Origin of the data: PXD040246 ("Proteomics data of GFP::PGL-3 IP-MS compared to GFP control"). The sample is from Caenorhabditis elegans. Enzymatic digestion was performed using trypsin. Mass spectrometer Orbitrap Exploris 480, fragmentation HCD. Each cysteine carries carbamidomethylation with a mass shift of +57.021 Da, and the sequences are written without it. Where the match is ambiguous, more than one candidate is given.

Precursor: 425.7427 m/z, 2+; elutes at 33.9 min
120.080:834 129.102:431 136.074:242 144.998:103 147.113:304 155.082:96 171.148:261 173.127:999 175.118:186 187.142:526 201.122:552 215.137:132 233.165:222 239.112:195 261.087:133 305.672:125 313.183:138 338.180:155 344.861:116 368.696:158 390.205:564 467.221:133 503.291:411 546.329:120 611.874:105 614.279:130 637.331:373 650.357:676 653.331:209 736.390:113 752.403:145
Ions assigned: 175.118 (y1 +R), 390.205 (y4 +SGA), 503.291 (y5 +L), 650.357 (y6 +F), 201.122 (b2 +SL), 173.127 (a2), 120.080 (immonium F)
Call: SLFLSGAR
Confidence: favoured
Alternative assignments: SLIFTNR (outside chance)
Another sequence also explains some of the peaks.
Observed mass: 849.471 Da